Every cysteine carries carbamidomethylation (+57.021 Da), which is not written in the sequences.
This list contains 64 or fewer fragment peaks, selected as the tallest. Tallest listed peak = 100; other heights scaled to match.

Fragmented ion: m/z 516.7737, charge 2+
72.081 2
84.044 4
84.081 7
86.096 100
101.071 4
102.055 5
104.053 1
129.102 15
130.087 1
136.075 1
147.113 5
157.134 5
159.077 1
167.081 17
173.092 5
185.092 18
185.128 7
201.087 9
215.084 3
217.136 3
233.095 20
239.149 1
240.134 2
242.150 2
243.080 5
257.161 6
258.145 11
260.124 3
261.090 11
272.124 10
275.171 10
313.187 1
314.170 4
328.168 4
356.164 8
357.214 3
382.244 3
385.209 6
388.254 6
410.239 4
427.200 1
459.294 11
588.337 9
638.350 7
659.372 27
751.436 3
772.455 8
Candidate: EMLAEAIQK (possible); else EMIAEAIQK (possible)
The sequence fits with Ile and with Leu.
Precursor neutral mass: 1031.533 Da
Peak labels (best match): y1 147.113 | y2 275.171 | y3 388.254 | y4 459.294 | y5 588.337 | y6 659.372 | y7 772.455 | b2 261.090 | y1-H2O 129.102 | y1-NH3 130.087 | y2-H2O 257.161 | y2-NH3 258.145 | b2-H2O 243.080 | b3-H2O 356.164 | b4-H2O 427.200 | a1 102.055 | a2 233.095 | internal LA-CO 157.134 | internal AE-CO 173.092 | internal LA 185.128 | internal AE 201.087 | internal IQ 242.150 | internal AEA 272.124 | internal AIQ 313.187 | internal LAE 314.170 | internal LAEA 385.209 | immonium E-H2O 84.044 | immonium K-NH3 84.081 | immonium L/I 86.096 | immonium Q 101.071 | immonium M 104.053

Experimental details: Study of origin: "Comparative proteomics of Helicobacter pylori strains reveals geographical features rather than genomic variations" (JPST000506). Sample conditions: organism: Helicobacter pylori. The proteins had been digested by trypsin.